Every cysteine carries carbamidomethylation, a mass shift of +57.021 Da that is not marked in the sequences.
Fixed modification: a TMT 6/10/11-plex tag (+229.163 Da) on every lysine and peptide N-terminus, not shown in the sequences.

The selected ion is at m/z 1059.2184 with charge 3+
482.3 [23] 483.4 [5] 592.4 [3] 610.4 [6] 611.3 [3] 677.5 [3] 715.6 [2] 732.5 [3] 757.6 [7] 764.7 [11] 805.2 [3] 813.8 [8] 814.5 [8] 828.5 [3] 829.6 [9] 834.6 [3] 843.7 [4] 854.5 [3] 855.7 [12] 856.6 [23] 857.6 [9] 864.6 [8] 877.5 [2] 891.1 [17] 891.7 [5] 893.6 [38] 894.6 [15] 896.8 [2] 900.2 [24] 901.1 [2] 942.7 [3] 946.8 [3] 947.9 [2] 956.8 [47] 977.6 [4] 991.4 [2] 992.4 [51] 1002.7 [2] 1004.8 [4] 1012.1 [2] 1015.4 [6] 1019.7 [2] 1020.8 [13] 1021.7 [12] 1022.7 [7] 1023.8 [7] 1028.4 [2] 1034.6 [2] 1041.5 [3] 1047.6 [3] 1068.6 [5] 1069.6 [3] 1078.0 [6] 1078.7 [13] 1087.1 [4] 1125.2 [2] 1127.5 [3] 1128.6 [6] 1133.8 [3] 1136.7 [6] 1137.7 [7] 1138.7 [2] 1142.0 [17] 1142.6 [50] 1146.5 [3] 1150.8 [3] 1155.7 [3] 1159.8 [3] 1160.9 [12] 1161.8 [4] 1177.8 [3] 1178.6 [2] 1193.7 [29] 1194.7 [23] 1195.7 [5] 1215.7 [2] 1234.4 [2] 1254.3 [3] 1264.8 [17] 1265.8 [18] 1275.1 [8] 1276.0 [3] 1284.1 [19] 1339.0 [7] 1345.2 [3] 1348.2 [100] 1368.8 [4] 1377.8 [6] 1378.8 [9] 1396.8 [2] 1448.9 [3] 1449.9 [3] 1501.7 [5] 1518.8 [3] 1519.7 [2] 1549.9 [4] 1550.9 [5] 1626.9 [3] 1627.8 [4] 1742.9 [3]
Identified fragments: 482.3 -> y4+, 610.4 -> y5+ +Q, 893.6 -> y8+ +PSV, 1021.7 -> y9+ +Q, 1136.7 -> y10+ +D, 1193.7 -> y11+ +G, 1264.8 -> y12+ +A, 1377.8 -> y13+ +L, 1448.9 -> y14+ +A, 1549.9 -> y15+ +T, 1160.9 -> y22++, 757.6 -> b5+, 856.6 -> b6+ +V, 1068.6 -> b8+ +PN[+0.9840], 1155.7 -> b9+ +S, 764.7 -> b12++ +PFQ, 1626.9 -> b13+ +V, 864.6 -> b14++ +T, 900.2 -> b15++ +A, 956.8 -> b16++ +L, 992.4 -> b17++ +A, 1020.8 -> b18++ +G, 1142.0 -> b20++ +DQ, 1284.1 -> b23++ +PSV, 1137.7 -> b9-H2O+, 855.7 -> b14-H2O++, 891.1 -> b15-H2O++, 483.4 -> y4+ isotope, 611.3 -> y5+ isotope, 857.6 -> b6+ isotope, 894.6 -> y8+ isotope, 1022.7 -> y9+ isotope, 1069.6 -> b8+ isotope, 1194.7 -> y11+ isotope, 1550.9 -> y15+ isotope, 1627.8 -> b13+ isotope
Interpretation: FGGEHVPN[+0.9840]SPFQVTALAGDQPSVQPPLR [0.95]
PTMs: deamidation on N8
Elemental formula: C140[13C]4H220N37[15N]O43
Theoretical neutral mass: 3174.6301 Da
Mass error: +1.0 ppm
Bond coverage: 15 of 27
Protein: Filamin-A (FLNA, P21333)
Location: 1726-1753
Observed mass: 3174.633 Da
Residues whose order the peaks leave open: F1-H5, P7-N8, P10-Q12, P21-V23, P25-R28

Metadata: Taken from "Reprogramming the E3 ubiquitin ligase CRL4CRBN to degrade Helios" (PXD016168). The sample derives from Homo sapiens. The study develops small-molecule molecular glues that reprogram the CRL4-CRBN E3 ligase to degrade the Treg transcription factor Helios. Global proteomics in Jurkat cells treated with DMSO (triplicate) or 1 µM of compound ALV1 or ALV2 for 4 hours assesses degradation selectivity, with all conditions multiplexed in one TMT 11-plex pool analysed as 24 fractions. The sample: run type: fraction series; strain: Jurkat; material: cells; health: T-cell acute lymphoblastic leukemia cell line; time: 4 hours; tmt channels: vehicle (DMSO) x3, ALV1 1 µM, ALV2 1 µM; fraction: 21. Digestion: trypsin. Instrument used: Orbitrap Fusion Lumos. Fragmentation used: CID. Fragment m/z values are accurate only to about 0.5.